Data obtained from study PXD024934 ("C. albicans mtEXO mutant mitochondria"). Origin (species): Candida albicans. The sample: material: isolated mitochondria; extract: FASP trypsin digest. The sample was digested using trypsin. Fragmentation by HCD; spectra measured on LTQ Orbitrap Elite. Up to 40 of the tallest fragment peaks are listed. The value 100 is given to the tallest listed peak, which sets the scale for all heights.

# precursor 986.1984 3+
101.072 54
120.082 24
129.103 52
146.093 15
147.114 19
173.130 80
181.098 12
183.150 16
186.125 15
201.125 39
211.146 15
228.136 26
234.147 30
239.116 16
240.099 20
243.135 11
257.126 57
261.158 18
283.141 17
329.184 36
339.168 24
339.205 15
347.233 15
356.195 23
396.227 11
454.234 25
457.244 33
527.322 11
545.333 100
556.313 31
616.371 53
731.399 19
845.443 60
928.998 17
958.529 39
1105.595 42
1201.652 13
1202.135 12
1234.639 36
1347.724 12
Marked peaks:
545.333 → y5
173.130 → a2
845.443 → y8
257.126 → QQ internal
101.072 → immonium Q
616.371 → y6
129.103 → y1-H2O
1105.595 → y10
201.125 → b2
958.529 → y9
329.184 → b3
1234.639 → y11
457.244 → b4
556.313 → b5
234.147 → y2
228.136 → VQ internal
454.234 → PLQD internal
120.082 → immonium F
356.195 → VQQ internal
731.399 → y7
147.114 → y1
183.150 → PL-CO internal
186.125 → GK internal
347.233 → y3
339.205 → PLQ internal
211.146 → PL internal
1347.724 → y12
243.135 → LE internal
527.322 → y5-H2O
Proposed sequence: TVQQVLNGKPLQDSTLEFLNDAPTLSK
Confidence: 99%
Modifications: none
Molecular formula: C130H214N34O44
Calculated monoisotopic mass: 2955.5553 Da
Precursor error: +6.1 ppm
Bonds covered: 15 of 26
Source protein: Acyl-coenzyme A oxidase (PXP2, Q5AJD6)
Organism: Candida albicans
Order taken from the database: T1-V2, L6-T15, P23-T24